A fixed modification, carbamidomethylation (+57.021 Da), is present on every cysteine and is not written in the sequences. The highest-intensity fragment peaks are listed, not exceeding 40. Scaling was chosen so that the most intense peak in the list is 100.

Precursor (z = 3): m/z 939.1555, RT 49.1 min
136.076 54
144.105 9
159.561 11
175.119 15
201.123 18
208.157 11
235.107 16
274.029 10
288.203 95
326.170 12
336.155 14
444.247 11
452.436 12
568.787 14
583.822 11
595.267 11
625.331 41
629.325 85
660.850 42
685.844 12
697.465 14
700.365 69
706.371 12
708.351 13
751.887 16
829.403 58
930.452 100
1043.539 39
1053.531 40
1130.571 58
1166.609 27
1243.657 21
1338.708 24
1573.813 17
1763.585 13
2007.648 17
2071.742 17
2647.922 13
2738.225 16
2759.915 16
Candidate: ATSGLLGSHASAITAYALSLTEAPEDLR
Confidence: 90%
Modifications: none; Calculated monoisotopic mass: 2814.4400 Da; Error: +1.7 ppm; Backbone bonds with an ion: 12 of 27; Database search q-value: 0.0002; Precursor neutral mass: 2814.445 Da
Interpreted peaks: 175.119 y1, 288.203 y2, 629.325 y5, 700.365 y6, 829.403 y7, 930.452 y8, 1043.539 y9, 1130.571 y10, 1243.657 y11, 1053.531 b12, 1166.609 b13, 1338.708 b15, 625.331 b14-H2O(2+), 660.850 b15-H2O(2+), 201.123 int(LS), 235.107 int(AY), 336.155 int(TAY), 136.076 immonium Y

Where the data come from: enzyme=trypsin. Instrument for these spectra: Q Exactive.